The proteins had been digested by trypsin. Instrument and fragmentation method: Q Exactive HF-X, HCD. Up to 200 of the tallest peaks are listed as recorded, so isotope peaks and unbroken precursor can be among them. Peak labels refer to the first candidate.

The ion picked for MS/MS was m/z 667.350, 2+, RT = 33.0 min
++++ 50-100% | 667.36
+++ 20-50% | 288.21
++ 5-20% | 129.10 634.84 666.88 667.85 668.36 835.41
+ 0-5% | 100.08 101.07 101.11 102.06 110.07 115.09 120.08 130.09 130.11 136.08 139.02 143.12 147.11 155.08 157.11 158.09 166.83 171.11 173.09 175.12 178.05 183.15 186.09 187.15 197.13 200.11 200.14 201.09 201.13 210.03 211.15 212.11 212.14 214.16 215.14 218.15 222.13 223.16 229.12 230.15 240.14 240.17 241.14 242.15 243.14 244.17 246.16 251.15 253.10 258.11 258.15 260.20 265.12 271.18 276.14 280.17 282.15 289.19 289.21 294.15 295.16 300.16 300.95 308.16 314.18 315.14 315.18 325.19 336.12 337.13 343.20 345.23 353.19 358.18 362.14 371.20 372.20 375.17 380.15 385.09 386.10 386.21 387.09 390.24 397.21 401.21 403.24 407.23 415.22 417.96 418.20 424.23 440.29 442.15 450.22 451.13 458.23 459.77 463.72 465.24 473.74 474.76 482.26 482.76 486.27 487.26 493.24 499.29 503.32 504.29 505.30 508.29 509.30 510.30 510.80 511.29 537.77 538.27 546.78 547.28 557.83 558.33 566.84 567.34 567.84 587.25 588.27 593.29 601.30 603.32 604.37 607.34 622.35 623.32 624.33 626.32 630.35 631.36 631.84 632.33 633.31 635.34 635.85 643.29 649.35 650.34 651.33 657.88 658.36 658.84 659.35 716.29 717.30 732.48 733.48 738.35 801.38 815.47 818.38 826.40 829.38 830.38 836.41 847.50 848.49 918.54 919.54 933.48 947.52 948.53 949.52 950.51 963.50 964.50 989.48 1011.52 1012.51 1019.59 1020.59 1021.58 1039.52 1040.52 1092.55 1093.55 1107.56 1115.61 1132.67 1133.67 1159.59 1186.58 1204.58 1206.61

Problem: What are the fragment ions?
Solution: 175.12 (y1) | 246.16 (y2) | 345.23 (y3) | 508.29 (y4) | 623.32 (y5) | 738.35 (y6) | 835.41 (y7) | 418.20 (y7++) | 963.50 (y8) | 482.26 (y8++) | 1092.55 (y9) | 546.78 (y9++) | 603.32 (y10++) | 631.84 (y11++) | 242.15 (b3) | 371.20 (b4) | 499.29 (b5) | 826.40 (b8) | 989.48 (b9) | 1159.59 (b11) | 157.11 (y1-H2O) | 158.09 (y1-NH3) | 818.38 (y7-NH3) | 473.74 (y8-NH3++) | 537.77 (y9-H2O++) | 353.19 (b4-H2O) | 101.07 (a2) | 214.16 (a3) | 343.20 (a4) | 658.84 (prec-NH3++) | 282.15 (internal GIE-H2O) | 300.16 (internal GIE) | 101.11 (imm(K)) | 102.06 (imm(E)) | 136.08 (imm(Y)) | 372.20 (b4 M+1) | 482.76 (y8++ M+1) | 509.30 (y4 M+1) | 538.27 (y9-H2O++ M+1) | 547.28 (y9++ M+1) | 632.33 (y11++ M+1) | 836.41 (y7 M+1) | 964.50 (y8 M+1) | 1093.55 (y9 M+1)

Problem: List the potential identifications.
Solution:
  AGIEKPDDYVAR (0.99)
Further peaks fit a co-eluting peptide: REEGDELPIM[Oxidation]K (2+, m/z 666.84): 147.11 (y1) | 294.15 (y2) | 504.29 (y4) | 587.25 (b5) | 716.29 (b6) | 829.38 (b7) | 1039.52 (b9)